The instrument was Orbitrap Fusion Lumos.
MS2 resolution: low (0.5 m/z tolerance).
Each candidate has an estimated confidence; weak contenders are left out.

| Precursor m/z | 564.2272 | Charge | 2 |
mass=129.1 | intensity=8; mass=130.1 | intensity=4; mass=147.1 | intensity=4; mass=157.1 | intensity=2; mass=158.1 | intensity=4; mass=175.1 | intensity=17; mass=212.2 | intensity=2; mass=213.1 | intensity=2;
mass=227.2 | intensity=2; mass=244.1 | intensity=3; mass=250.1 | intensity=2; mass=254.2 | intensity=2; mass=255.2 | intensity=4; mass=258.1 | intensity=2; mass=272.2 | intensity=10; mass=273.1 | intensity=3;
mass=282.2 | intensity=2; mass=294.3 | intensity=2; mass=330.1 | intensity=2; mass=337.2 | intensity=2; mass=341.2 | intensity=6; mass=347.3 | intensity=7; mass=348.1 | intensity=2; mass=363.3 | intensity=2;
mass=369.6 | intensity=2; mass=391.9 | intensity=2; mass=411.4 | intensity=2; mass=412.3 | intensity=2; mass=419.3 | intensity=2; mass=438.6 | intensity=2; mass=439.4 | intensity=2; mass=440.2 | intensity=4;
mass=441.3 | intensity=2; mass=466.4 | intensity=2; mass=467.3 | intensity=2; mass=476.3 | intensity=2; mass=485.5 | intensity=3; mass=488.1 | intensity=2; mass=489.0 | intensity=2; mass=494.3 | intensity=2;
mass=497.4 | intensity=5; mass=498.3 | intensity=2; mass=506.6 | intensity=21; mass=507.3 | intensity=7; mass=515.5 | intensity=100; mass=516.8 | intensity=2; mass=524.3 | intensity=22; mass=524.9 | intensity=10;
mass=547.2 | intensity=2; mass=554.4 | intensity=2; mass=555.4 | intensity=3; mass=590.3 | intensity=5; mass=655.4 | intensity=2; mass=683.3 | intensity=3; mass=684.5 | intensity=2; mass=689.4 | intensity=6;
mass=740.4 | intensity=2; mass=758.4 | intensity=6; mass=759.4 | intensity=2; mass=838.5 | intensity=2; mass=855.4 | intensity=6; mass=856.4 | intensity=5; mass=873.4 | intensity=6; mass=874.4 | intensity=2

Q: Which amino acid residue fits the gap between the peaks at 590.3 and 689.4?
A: Measured gap 99.1 versus residue mass 99.1: a match to valine (V).

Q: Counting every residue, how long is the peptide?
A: Residues: 10.

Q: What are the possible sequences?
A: RDS[Phospho]VGGEGDR
Probability: 99%

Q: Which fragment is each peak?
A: 175.1 [y1+], 347.3 [y3+], 590.3 [y6+], 689.4 [y7+], 272.2 [b2+], 158.1 [y1-NH3+], 758.4 [y8-H3PO4+], 873.4 [y9-H3PO4+], 255.2 [b2-NH3+], 341.2 [b3-H3PO4+], 440.2 [b4-H3PO4+], 497.4 [b5-H3PO4+], 554.4 [b6-H3PO4+], 683.3 [b7-H3PO4+], 740.4 [b8-H3PO4+], 855.4 [b9-H3PO4+], 129.1 [a1+], 515.5 [precursor-H3PO4++], 555.4 [precursor-H2O++], 684.5 [b7-H3PO4+ M+1], 759.4 [y8-H3PO4+ M+1], 874.4 [y9-H3PO4+ M+1]